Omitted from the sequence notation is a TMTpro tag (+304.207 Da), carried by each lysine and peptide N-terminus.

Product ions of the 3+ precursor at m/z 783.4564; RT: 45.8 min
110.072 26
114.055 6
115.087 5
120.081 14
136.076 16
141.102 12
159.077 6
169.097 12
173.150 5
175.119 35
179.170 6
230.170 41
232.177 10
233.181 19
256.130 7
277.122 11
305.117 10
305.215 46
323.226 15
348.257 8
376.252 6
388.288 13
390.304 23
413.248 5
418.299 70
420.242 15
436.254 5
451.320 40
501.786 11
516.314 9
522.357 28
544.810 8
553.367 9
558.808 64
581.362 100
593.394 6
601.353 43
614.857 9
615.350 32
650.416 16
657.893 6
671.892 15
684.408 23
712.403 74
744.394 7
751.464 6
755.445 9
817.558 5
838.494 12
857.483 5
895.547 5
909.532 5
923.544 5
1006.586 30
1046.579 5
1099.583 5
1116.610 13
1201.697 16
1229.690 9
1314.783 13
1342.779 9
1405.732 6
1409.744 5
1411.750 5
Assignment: DGRGALQNIIPASTGAAK
Posterior probability: 0.99
Mods: only the fixed ones | Precursor mass error: +0.2 ppm | Backbone bonds with an ion: 12 of 17 | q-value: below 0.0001 | Precursor neutral mass: 2347.347 Da
Peaks accounted for: b8++ (558.808); tag ion (305.215); y1+ (451.320); b9++ (615.350); y8+ (1006.586); y2+ (522.357); y4+ (650.416); a9+ (1201.697); b10++ (671.892); b1+ (420.242); a10+ (1314.783); b8+ (1116.610); y6+ (838.494); b7++ (501.786); b10+ (1342.779); b9+ (1229.690); b5-NH3+ (744.394); internal-PAS (256.130); y5+ (751.464); y3+ (593.394); b6-NH3+ (857.483); b8-NH3+ (1099.583); y7+ (909.532)

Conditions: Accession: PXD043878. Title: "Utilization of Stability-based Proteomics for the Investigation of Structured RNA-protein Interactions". Taxonomy: Homo sapiens. Protein digestion was performed with trypsin. Tandem mass spectra were obtained on Orbitrap Exploris 480 by means of HCD fragmentation.